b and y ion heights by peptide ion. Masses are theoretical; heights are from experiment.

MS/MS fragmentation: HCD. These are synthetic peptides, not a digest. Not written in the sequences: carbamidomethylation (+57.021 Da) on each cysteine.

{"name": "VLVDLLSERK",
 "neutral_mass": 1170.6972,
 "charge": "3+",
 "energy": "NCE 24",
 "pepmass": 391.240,
 "msms": {"147.113": [0.01, "y1"],"213.160": [0.22, "b2"],"260.148": [0.01, "y4²⁺"],"303.214": [0.05, "y2"],"316.690": [0.02, "y5²⁺"],"373.232": [0.20, "y6²⁺"],"427.255": [0.02, "b4"],"430.745": [0.25, "y7²⁺"],"432.257": [0.03, "y3"],"480.280": [1.00, "y8²⁺"],"519.289": [0.38, "y4"],"536.822": [0.55, "y9²⁺"],"632.373": [0.24, "y5"],"745.457": [0.13, "y6"],"860.484": [0.25, "y7"],"959.552": [0.01, "y8"]}}

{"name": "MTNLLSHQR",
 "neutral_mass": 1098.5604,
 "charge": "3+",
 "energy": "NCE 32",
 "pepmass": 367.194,
 "msms": {"175.119": [0.43, "y1"],"220.622": [0.11, "y3²⁺"],"233.095": [0.03, "b2"],"264.138": [0.13, "y4²⁺"],"303.178": [0.17, "y2"],"320.680": [0.09, "y5²⁺"],"347.138": [0.03, "b3"],"377.222": [0.03, "y6²⁺"],"440.236": [0.24, "y3"],"527.268": [1.00, "y4"],"640.353": [0.80, "y5"],"753.437": [0.31, "y6"]}}

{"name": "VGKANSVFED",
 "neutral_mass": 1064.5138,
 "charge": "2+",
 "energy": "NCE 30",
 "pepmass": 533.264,
 "msms": {"134.045": [1.00, "y1"],"157.097": [0.17, "b2"],"263.087": [0.36, "y2"],"279.156": [0.03, "b6²⁺"],"285.192": [0.07, "b3"],"328.690": [0.05, "b7²⁺"],"356.229": [0.07, "b4"],"402.224": [0.07, "b8²⁺"],"410.156": [0.33, "y3"],"466.745": [0.07, "b9²⁺"],"470.272": [0.14, "b5"],"557.304": [0.29, "b6"],"656.373": [0.88, "b7"],"803.441": [0.48, "b8"],"932.484": [0.09, "b9"],"966.453": [0.16, "y9"]}}

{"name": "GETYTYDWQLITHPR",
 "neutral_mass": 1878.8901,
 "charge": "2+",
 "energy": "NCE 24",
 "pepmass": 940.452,
 "msms": {"175.119": [0.08, "y1"],"187.071": [0.10, "b2"],"272.172": [1.00, "y2"],"288.119": [0.25, "b3"],"409.231": [0.47, "y3"],"451.182": [0.08, "b4"],"510.278": [0.78, "y4"],"552.230": [0.21, "b5"],"623.362": [0.42, "y5"],"664.841": [0.09, "y10²⁺"],"715.293": [0.07, "b6"],"715.365": [0.20, "y11²⁺"],"736.446": [0.42, "y6"],"796.896": [0.17, "y12²⁺"],"830.320": [0.20, "b7"],"847.420": [0.33, "y13²⁺"],"864.505": [0.38, "y7"],"1050.584": [0.63, "y8"],"1144.458": [0.08, "b9"],"1165.611": [0.58, "y9"],"1257.542": [0.15, "b10"],"1328.675": [0.47, "y10"],"1429.722": [0.29, "y11"],"1471.674": [0.08, "b12"],"1608.733": [0.19, "b13"]}}

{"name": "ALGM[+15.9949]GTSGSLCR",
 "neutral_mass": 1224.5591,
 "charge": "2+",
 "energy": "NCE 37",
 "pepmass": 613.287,
 "msms": {"175.119": [0.14, "y1"],"185.128": [0.21, "b2"],"242.150": [0.31, "b3"],"335.150": [0.11, "y2"],"340.163": [0.01, "y6²⁺"],"389.185": [0.02, "b4"],"448.234": [0.10, "y3"],"535.266": [0.12, "y4"],"592.287": [0.38, "y5"],"679.319": [0.65, "y6"],"780.367": [0.25, "y7"],"837.388": [1.00, "y8"],"984.424": [0.03, "y9"],"1041.445": [0.13, "y10"]}}

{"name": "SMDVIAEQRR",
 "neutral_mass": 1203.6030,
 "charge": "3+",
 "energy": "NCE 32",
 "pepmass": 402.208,
 "msms": {"175.119": [0.21, "y1"],"219.080": [0.08, "b2"],"230.143": [0.12, "y3²⁺"],"294.664": [0.01, "y4²⁺"],"330.183": [0.08, "y5²⁺"],"334.107": [0.05, "b3"],"386.725": [0.23, "y6²⁺"],"436.259": [0.48, "y7²⁺"],"459.279": [0.04, "y3"],"493.773": [1.00, "y8²⁺"],"559.293": [0.11, "y9²⁺"],"588.321": [0.02, "y4"],"659.358": [0.08, "y5"],"772.442": [0.03, "y6"]}}

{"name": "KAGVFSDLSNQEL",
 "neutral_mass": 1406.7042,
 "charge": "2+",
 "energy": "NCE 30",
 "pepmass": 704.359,
 "msms": {"132.102": [0.38, "y1"],"200.139": [0.09, "b2"],"257.161": [0.07, "b3"],"261.145": [0.16, "y2"],"353.182": [0.04, "b7²⁺"],"356.229": [0.58, "b4"],"389.203": [0.12, "y3"],"409.724": [0.04, "b8²⁺"],"453.240": [0.10, "b9²⁺"],"503.298": [0.43, "b5"],"510.261": [0.28, "b10²⁺"],"574.291": [0.64, "b11²⁺"],"590.330": [0.19, "b6"],"638.812": [0.36, "b12²⁺"],"705.357": [0.69, "b7"],"818.441": [1.00, "b8"],"905.473": [0.89, "b9"],"1019.516": [0.69, "b10"],"1147.574": [0.58, "b11"],"1276.617": [0.12, "b12"]}}

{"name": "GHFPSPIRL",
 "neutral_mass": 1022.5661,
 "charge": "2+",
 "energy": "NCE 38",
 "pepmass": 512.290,
 "msms": {"195.088": [1.00, "b2"],"288.203": [0.02, "y2"],"342.156": [0.20, "b3"],"498.340": [0.06, "y4"],"585.372": [0.05, "y5"],"682.425": [0.74, "y6"],"829.493": [0.29, "y7"]}}

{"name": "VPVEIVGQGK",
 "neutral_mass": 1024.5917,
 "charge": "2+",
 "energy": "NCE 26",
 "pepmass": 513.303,
 "msms": {"197.128": [0.15, "b2"],"204.134": [0.02, "y2"],"296.197": [0.03, "b3"],"389.214": [0.07, "y4"],"415.243": [0.02, "y8²⁺"],"425.239": [0.03, "b4"],"463.769": [1.00, "y9²⁺"],"488.283": [0.08, "y5"],"538.324": [0.04, "b5"],"601.367": [0.09, "y6"],"637.392": [0.01, "b6"],"730.409": [0.18, "y7"],"829.478": [0.17, "y8"],"926.531": [0.08, "y9"]}}

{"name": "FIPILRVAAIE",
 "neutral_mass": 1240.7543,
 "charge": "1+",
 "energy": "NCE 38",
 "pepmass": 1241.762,
 "msms": {"148.060": [0.02, "y1"],"261.160": [1.00, "b2"],"358.213": [0.75, "b3"],"471.297": [0.49, "b4"],"584.381": [0.17, "b5"],"658.388": [0.23, "y6"],"740.482": [0.84, "b6"],"771.472": [0.19, "y7"],"839.550": [0.12, "b7"],"910.587": [0.22, "b8"],"981.609": [0.92, "y9"],"1094.708": [0.35, "b10"]}}

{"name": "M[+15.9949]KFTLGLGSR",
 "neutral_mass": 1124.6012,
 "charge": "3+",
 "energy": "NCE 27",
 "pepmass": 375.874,
 "msms": {"175.119": [0.12, "y1"],"216.632": [0.09, "y4²⁺"],"262.151": [0.05, "y2"],"262.630": [0.01, "b4²⁺"],"276.138": [0.05, "b2"],"301.685": [0.02, "y6²⁺"],"319.172": [1.00, "y3"],"423.206": [0.04, "b3"],"432.257": [0.23, "y4"],"489.278": [0.83, "y5"],"524.254": [0.22, "b4"],"602.362": [0.04, "y6"],"637.338": [0.03, "b5"],"694.359": [0.11, "b6"]}}

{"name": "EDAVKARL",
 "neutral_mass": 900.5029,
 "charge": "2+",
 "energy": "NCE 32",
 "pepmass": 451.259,
 "msms": {"132.102": [0.17, "y1"],"244.171": [0.04, "y4²⁺"],"245.077": [0.30, "b2"],"288.203": [0.07, "y2"],"293.705": [0.10, "y5²⁺"],"316.114": [0.19, "b3"],"329.224": [0.38, "y6²⁺"],"359.240": [0.41, "y3"],"385.711": [0.36, "b7²⁺"],"386.737": [0.19, "y7²⁺"],"487.335": [1.00, "y4"],"586.404": [0.35, "y5"],"657.441": [0.38, "y6"],"772.468": [0.12, "y7"]}}

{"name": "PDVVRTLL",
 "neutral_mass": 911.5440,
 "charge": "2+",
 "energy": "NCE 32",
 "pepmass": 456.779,
 "msms": {"132.102": [0.05, "y1"],"213.087": [0.34, "b2"],"245.186": [0.02, "y2"],"284.166": [0.04, "b5²⁺"],"312.155": [0.07, "b3"],"334.690": [0.07, "b6²⁺"],"391.232": [0.03, "b7²⁺"],"502.335": [0.09, "y4"],"567.325": [0.02, "b5"],"601.403": [0.29, "y5"],"668.373": [0.05, "b6"],"700.472": [0.55, "y6"],"781.457": [0.04, "b7"],"815.499": [1.00, "y7"]}}

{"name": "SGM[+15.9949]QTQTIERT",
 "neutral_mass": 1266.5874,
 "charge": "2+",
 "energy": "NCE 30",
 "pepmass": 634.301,
 "msms": {"120.066": [0.01, "y1"],"145.061": [0.08, "b2"],"276.167": [0.58, "y2"],"292.096": [0.54, "b3"],"405.209": [0.86, "y3"],"420.155": [0.29, "b4"],"488.757": [0.04, "y8²⁺"],"518.293": [0.55, "y4"],"521.202": [0.22, "b5"],"562.274": [0.26, "y9²⁺"],"574.772": [0.07, "b10²⁺"],"590.785": [0.03, "y10²⁺"],"619.341": [1.00, "y5"],"649.261": [0.05, "b6"],"747.400": [0.83, "y6"],"750.309": [0.04, "b7"],"848.447": [0.96, "y7"],"863.393": [0.01, "b8"],"976.506": [0.63, "y8"],"1123.541": [0.01, "y9"]}}